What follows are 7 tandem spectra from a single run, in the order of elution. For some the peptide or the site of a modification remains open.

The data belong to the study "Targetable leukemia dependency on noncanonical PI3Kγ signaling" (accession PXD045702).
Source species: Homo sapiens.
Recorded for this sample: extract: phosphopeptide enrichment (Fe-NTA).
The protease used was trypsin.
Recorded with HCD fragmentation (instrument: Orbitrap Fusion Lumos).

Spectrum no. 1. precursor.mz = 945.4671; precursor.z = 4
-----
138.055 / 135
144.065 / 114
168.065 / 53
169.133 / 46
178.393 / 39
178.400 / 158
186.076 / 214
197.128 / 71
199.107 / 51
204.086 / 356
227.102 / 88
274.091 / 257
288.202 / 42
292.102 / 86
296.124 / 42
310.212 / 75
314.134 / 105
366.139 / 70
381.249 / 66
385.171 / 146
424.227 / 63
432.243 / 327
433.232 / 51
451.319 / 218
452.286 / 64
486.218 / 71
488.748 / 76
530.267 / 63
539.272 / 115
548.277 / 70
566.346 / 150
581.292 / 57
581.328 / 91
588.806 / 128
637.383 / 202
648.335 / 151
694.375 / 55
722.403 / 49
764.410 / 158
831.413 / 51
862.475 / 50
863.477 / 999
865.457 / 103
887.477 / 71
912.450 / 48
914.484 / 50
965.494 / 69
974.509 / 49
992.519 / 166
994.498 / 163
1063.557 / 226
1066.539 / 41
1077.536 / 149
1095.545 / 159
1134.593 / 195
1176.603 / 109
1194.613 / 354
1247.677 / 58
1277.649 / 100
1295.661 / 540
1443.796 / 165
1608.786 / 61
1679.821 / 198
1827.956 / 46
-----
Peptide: no peptide assigned

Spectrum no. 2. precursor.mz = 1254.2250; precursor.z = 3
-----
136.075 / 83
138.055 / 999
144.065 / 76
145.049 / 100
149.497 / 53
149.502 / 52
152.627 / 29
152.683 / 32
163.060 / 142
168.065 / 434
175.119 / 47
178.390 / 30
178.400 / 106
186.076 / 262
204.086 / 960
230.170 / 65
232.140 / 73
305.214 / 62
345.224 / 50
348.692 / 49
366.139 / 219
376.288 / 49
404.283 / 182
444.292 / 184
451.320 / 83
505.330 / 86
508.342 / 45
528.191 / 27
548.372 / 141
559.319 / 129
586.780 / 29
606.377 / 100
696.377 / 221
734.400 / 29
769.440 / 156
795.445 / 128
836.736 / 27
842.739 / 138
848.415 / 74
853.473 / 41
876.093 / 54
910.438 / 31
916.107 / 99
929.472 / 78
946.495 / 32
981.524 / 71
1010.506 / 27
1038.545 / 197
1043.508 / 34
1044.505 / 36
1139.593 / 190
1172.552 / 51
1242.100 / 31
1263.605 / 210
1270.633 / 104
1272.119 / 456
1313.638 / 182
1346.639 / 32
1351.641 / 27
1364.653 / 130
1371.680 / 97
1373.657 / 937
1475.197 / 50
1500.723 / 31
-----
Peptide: [+304.2071]-VTTYC[+57.0215]N[+1216.4229]ETMTGWVHDVLGR picked at isotope +1
Estimated probability: 0.90
Calculated mass: 3758.6498 Da | Matched intensity: 79% | Residues whose order the peaks leave open: none
Fragment ions:
m/z 136.075: imm. Y
m/z 138.055: ox HexNAc fragment
m/z 144.065: ox HexNAc fragment
m/z 168.065: ox HexNAc-2H2O
m/z 175.119: y1
m/z 186.076: ox HexNAc-H2O
m/z 204.086: ox HexNAc
m/z 232.140: y2
m/z 305.214: tag ion
m/z 345.224: y3
m/z 348.692: y6^2
m/z 366.139: ox HexHexNAc
m/z 376.288: a1
m/z 404.283: b1
m/z 444.292: y4
m/z 505.330: b2
m/z 528.191: ox Hex2HexNAc
m/z 559.319: y5
m/z 606.377: b3
m/z 696.377: y6
m/z 769.440: b4
m/z 795.445: y7
m/z 848.415: Y0^3
m/z 916.107: Y1^3
m/z 929.472: b5
m/z 981.524: y8
m/z 1038.545: y9
m/z 1043.508: b6
m/z 1044.505: b6+i
m/z 1139.593: y10
m/z 1172.552: b7
m/z 1270.633: y11
m/z 1272.119: Y0^2
m/z 1371.680: y12
m/z 1373.657: Y1^2
m/z 1475.197: Y2^2
m/z 1500.723: y13

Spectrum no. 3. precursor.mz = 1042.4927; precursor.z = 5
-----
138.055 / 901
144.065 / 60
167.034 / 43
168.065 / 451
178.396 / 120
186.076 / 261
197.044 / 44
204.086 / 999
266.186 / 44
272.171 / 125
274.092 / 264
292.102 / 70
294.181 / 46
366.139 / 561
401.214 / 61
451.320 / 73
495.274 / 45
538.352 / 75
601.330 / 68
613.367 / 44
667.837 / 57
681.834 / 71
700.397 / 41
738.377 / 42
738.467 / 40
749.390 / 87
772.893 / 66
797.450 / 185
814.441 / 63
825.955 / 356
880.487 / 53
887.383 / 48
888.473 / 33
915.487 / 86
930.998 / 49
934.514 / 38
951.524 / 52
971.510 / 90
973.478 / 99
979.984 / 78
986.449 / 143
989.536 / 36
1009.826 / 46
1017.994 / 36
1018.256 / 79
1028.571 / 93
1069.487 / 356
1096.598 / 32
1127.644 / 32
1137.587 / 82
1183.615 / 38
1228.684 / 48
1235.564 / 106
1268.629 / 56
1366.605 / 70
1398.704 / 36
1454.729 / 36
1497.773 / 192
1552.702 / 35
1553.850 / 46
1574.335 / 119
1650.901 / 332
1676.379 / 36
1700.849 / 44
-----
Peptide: no confident match

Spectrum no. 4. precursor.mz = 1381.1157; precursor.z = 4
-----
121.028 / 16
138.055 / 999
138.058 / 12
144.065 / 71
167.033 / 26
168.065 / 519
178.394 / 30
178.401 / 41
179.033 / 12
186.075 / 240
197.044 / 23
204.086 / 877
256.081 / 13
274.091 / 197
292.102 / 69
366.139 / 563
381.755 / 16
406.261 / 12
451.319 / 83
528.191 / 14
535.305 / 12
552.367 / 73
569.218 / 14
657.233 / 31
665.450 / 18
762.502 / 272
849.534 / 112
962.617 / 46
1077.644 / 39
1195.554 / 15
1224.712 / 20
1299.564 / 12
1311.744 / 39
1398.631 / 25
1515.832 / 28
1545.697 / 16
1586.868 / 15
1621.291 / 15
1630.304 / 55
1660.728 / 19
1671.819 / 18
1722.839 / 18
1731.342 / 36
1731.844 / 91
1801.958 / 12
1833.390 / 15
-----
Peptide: none found

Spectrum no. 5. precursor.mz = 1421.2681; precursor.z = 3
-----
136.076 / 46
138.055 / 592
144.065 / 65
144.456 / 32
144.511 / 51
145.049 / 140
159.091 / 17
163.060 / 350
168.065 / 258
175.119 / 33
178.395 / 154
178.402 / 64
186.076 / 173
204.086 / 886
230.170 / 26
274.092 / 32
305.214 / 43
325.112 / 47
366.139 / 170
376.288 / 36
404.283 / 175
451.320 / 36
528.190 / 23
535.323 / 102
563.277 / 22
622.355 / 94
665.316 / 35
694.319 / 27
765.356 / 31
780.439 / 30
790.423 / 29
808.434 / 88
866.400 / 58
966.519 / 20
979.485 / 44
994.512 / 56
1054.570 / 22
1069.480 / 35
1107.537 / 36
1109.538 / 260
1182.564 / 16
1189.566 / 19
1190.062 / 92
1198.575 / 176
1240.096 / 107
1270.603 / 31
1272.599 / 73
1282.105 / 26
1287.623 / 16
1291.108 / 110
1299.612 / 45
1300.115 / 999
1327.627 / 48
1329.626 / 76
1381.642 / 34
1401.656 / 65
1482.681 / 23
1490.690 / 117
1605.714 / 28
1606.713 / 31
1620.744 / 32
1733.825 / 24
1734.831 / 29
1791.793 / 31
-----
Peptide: [+304.2071]-VMSWWDYGYQITAMANR with an N-glycan of about 1865 Da, composition not settled, taking the precursor as the M+1 isotope peak
Estimated probability: 0.90
Fragment ions:
m/z 136.076: imm. Y
m/z 138.055: ox HexNAc fragment
m/z 144.065: ox HexNAc fragment
m/z 159.091: imm. W
m/z 168.065: ox HexNAc-2H2O
m/z 175.119: y1
m/z 186.076: ox HexNAc-H2O
m/z 204.086: ox HexNAc
m/z 305.214: tag ion
m/z 366.139: ox HexHexNAc
m/z 376.288: a1
m/z 404.283: b1
m/z 528.190: ox Hex2HexNAc
m/z 535.323: b2
m/z 622.355: b3
m/z 780.439: a4
m/z 790.423: b4-H2O
m/z 808.434: b4
m/z 966.519: a5
m/z 994.512: b5
m/z 1109.538: b6
m/z 1198.575: Y0^2
m/z 1272.599: b7
m/z 1287.623: y11
m/z 1300.115: Y1^2
m/z 1329.626: b8
m/z 1401.656: Y2^2
m/z 1482.681: Y3^2
m/z 1620.744: b10
m/z 1733.825: b11
m/z 1734.831: b11+i

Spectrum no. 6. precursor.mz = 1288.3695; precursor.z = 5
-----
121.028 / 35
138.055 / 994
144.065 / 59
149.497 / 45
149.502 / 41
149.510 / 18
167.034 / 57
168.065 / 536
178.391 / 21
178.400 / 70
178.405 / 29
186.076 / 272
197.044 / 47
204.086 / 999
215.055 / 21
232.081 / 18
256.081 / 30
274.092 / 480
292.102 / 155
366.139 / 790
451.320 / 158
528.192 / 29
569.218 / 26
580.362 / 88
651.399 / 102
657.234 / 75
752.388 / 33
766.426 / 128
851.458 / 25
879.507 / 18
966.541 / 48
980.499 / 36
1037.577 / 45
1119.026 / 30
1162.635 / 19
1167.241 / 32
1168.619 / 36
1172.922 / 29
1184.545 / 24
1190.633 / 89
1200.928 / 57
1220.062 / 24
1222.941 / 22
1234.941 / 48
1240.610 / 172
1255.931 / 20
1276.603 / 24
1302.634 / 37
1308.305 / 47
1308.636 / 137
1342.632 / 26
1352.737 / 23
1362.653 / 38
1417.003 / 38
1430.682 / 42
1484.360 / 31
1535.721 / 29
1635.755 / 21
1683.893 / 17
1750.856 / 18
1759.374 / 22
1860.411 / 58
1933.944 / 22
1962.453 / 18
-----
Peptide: [+304.2071]-GFQDVEAQAATC[+57.0215]NHTVMALMASLDAEK[+304.2071] carrying about 2920 Da of N-glycan of unsettled composition, taking the precursor as the M+1 isotope peak
Estimated probability: 0.90
Fragment ions:
m/z 138.055: ox HexNAc fragment
m/z 144.065: ox HexNAc fragment
m/z 168.065: ox HexNAc-2H2O
m/z 186.076: ox HexNAc-H2O
m/z 204.086: ox HexNAc
m/z 274.092: ox NeuAc-H2O
m/z 292.102: ox NeuAc
m/z 366.139: ox HexHexNAc
m/z 451.320: y1
m/z 528.192: ox Hex2HexNAc
m/z 580.362: y2
m/z 651.399: y3
m/z 657.234: ox HexHexNAcNeuAc
m/z 752.388: b4
m/z 766.426: y4
m/z 851.458: b5
m/z 879.507: y5
m/z 966.541: y6
m/z 980.499: b6
m/z 1037.577: y7
m/z 1168.619: y8
m/z 1172.922: Y0^3
m/z 1308.305: Y2^3
m/z 1308.636: Y2^3+i
m/z 1352.737: y10
m/z 1683.893: y13
m/z 1860.411: Y1^2

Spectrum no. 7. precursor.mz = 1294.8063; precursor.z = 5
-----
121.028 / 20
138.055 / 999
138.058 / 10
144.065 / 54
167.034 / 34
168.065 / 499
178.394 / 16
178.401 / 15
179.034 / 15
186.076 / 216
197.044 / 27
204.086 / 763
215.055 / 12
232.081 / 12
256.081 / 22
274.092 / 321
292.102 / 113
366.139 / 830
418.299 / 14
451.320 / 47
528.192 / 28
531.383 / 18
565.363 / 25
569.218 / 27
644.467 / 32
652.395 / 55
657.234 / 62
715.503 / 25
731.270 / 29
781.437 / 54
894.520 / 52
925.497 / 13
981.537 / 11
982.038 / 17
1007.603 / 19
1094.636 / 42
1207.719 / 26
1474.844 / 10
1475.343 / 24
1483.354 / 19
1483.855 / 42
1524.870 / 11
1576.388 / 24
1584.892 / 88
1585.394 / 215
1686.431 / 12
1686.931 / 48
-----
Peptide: [+304.2071]-LLIAGTNSSDLQQILSLLESNK[+304.2071], glycosylated (about 3502 Da of glycan, composition uncertain), taking the precursor as the M+2 isotope peak
Estimated probability: 0.90
Fragment ions:
m/z 138.055: ox HexNAc fragment
m/z 144.065: ox HexNAc fragment
m/z 168.065: ox HexNAc-2H2O
m/z 186.076: ox HexNAc-H2O
m/z 204.086: ox HexNAc
m/z 274.092: ox NeuAc-H2O
m/z 292.102: ox NeuAc
m/z 366.139: ox HexHexNAc
m/z 418.299: b1
m/z 451.320: y1
m/z 528.192: ox Hex2HexNAc
m/z 531.383: b2
m/z 565.363: y2
m/z 644.467: b3
m/z 652.395: y3
m/z 657.234: ox HexHexNAcNeuAc
m/z 715.503: b4
m/z 781.437: y4
m/z 894.520: y5
m/z 981.537: y15-NH3^2
m/z 982.038: y15-NH3^2+i
m/z 1007.603: y6
m/z 1094.636: y7
m/z 1207.719: y8
m/z 1483.354: Y0^2
m/z 1483.855: Y0^2+i
m/z 1584.892: Y1^2
m/z 1585.394: Y1^2+i
m/z 1686.431: Y2^2